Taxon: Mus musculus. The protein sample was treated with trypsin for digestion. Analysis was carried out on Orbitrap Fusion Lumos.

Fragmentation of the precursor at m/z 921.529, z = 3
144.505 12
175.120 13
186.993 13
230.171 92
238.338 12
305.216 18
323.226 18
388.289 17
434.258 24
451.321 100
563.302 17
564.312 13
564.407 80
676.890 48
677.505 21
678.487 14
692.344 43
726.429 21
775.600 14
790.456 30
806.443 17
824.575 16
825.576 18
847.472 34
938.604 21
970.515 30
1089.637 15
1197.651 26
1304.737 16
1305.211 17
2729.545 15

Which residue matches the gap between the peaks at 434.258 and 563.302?
Gap of 129.044 observed, consistent with residue mass 129.043 for glutamate (E).

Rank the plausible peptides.
[+304.2071]-EEELK[+304.2071]DVQNMNFLLK[+304.2071]
Assignment confidence: 99%
Also possible: none

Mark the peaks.
- 305.216: whole tag
- 434.258: b1
- 451.321: y1
- 563.302: b2
- 564.407: y2
- 676.890: b6++
- 692.344: b3
- 726.429: b7++
- 790.456: b8++
- 847.472: b9++
- 938.604: y5

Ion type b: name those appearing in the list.
b1, b2, b3, b6, b7, b8 and b9.

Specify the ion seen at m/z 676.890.
m/z 676.890 is b6++: the first 6 residues (EEELKD), charge 2+.

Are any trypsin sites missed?
1 (after K5).